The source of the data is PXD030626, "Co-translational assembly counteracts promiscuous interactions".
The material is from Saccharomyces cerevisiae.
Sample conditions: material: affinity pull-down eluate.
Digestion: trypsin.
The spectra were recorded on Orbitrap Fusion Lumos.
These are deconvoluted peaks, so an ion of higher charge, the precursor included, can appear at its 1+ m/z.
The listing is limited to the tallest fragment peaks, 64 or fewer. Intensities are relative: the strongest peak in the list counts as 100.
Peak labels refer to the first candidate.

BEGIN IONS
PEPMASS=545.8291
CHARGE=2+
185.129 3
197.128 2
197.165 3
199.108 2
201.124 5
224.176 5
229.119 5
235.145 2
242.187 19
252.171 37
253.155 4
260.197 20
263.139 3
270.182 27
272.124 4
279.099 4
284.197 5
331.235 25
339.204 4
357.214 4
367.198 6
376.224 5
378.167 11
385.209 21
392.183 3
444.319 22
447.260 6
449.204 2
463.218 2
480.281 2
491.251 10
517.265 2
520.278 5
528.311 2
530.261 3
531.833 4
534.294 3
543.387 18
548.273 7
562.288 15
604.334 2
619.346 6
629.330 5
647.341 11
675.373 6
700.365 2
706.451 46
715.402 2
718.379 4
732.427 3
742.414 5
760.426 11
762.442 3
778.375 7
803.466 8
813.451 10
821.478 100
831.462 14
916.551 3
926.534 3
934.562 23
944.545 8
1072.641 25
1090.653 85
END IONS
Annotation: 821.478 [y7] | 1090.653 [prec] | 706.451 [y6] | 252.171 [b2-H2O] | 270.182 [b2] | 331.235 [y3] | 934.562 [y8] | 444.319 [y4] | 385.209 [b3] | 260.197 [y2] | 242.187 [a2] | 543.387 [y5] | 831.462 [b7] | 647.341 [b5] | 378.167 [int DYV] | 760.426 [b6] | 491.251 [int LDYV] | 813.451 [b7-H2O] | 944.545 [b8] | 803.466 [y7-H2O] | 548.273 [b4] | 619.346 [a5] | 367.198 [b3-H2O] | 447.260 [int YVLA] | 229.119 [int LD] | 284.197 [int VLA] | 201.124 [int LD-CO] | 742.414 [b6-H2O] | 376.224 [int YVL] | 629.330 [b5-H2O] | 520.278 [a4] | 357.214 [a3] | 279.099 [int DY] | 253.155 [b2-NH3] | 392.183 [int LDY] | 926.534 [b8-H2O] | 916.551 [y8-H2O] | 732.427 [a6] | 530.261 [b4-H2O] | 263.139 [int YV] | 185.129 [int LA] | 235.145 [int YV-CO]
Rank 1: [+27.9949]-KLDYVLALK [0.90]
Mods: formylation on the N-terminus | Precursor mass error: +0.2 ppm | Share of listed intensity explained: 86% | Backbone bonds with an ion: 8 of 8 | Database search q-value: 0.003 | Residues the ladder does not order: none